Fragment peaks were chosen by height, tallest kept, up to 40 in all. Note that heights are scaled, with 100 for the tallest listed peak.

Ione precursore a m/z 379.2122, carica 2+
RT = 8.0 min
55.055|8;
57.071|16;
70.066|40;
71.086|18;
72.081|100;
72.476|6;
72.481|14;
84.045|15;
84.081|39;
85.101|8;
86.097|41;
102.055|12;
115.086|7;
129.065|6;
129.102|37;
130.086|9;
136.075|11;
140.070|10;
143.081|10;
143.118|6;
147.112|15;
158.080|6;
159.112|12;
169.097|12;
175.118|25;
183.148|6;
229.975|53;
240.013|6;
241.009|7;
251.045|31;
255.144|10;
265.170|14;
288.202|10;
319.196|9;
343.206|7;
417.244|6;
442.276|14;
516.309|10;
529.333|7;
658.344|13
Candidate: VSEVAPR
Estimated confidence: 95%
PTMs: none | Molecular formula: C32H56N10O11 | Calculated monoisotopic mass: 756.4130 Da | Error: -4.2 ppm | Intensity explained: 38% | Backbone bonds with an ion: 4 of 6 | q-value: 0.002 | Protein's organism: Nitrospira moscoviensis | Measured neutral mass: 756.410 Da
Interpreted peaks:
72.081,V immonium
70.066,P immonium
175.118,y1
84.045,E-H2O immonium
442.276,y4
658.344,y6
169.097,b2-H2O
102.055,E immonium
159.112,a2
255.144,y2-NH3
343.206,y3

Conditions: The sample was obtained from Nitrospira moscoviensis. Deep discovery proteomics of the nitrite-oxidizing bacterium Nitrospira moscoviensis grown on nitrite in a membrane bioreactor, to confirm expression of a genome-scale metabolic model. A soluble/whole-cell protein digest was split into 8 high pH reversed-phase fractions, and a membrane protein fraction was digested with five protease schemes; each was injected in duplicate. Sample conditions: run type: fraction series; strain: M-1; genome: NZ_CP011801.1; material: cells; medium: NOB mineral salts medium with nitrite; setting: membrane bioreactor, steady state; extract: soluble protein fraction, high pH reversed-phase fractionated; fraction: high pH fraction 1. The protein sample was treated with trypsin for digestion. Spectra from Q Exactive.